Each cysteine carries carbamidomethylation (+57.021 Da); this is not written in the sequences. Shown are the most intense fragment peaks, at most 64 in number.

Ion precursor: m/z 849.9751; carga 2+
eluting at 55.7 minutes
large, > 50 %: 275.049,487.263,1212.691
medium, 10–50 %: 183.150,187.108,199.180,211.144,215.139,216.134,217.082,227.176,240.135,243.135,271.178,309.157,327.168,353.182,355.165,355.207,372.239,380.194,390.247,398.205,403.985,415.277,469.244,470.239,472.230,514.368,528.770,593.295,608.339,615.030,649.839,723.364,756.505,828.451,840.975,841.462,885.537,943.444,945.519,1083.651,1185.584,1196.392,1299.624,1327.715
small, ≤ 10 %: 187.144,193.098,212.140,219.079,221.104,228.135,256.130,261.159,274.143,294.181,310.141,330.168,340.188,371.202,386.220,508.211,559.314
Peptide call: SKRDPTEEIEILLR, 99%
Modifications: none
Molecular formula: C73H127N21O25
Theoretical neutral mass: 1697.9312 Da
Bond coverage: 8 of 13
Source protein: Ribosomal protein S6 kinase alpha-3 (RPS6KA3, P51812)
Protein positions: 456-469
Order not fixed by the main ion series: S1-K2, P5-E7, L12-R14
Ion assignments:
mz,ion
199.180,internal IL-CO
215.139,internal EI-CO
216.134,b2+
227.176,internal IL
243.135,internal EI
271.178,y2-NH3+
355.207,b3-NH3+
372.239,b3+
469.244,b4-H2O+
470.239,b4-NH3+
472.230,b8++
487.263,b4+
514.368,y4+
528.770,b9++
593.295,b10++
649.839,b11++
756.505,y6+
840.975,parent-H2O++
841.462,parent-NH3++
885.537,y7+
943.444,b8+
1185.584,b10+
1212.691,y10+
1327.715,y11+

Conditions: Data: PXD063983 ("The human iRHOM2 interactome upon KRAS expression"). Material from Homo sapiens was analysed. The digestion used trypsin. The instrument was Q Exactive, and the fragmentation method was HCD.